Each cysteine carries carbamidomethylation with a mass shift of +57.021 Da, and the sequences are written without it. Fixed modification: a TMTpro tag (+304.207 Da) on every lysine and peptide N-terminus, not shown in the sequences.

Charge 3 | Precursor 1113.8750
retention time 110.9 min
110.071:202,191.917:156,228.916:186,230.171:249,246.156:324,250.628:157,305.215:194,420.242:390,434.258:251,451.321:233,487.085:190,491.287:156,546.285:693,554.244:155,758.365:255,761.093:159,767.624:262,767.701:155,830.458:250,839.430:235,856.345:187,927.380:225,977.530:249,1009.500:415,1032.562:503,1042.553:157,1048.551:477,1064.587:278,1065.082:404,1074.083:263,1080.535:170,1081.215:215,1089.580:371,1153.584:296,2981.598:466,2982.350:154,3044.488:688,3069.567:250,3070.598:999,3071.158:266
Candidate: DGS[Phospho]PDAPAT[Phospho]PEKEEVAFSEYK (confidence 0.99)
Mods: phosphorylation on S3 and phosphorylation on T9
Calculated mass: 3338.5818 Da
Error: +6.4 ppm
Matched intensity: 31%
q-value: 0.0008
Order not shown by the fragments: G2-D5, P7-T9, P10-A16, S18-Y20
Annotation: 305.22 = whole tag, 420.24 = b1, 451.32 = y1, 546.29 = b3-H3PO4, 758.37 = b5-H3PO4, 830.46 = y4, 856.35 = b5, 927.38 = b6, 977.53 = y5, 1032.56 = y12^2, 1074.08 = y13-H3PO4^2, 1081.22 = precursor-H3PO4^3

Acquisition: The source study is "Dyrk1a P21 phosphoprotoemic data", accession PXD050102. The sample is from Mus musculus. Conditions of this sample: material: whole brain; time: postnatal day 21; extract: phosphopeptide immunoaffinity enrichment. Peptides were generated by digestion with trypsin. MS2 spectra: HCD, acquired on Orbitrap Fusion.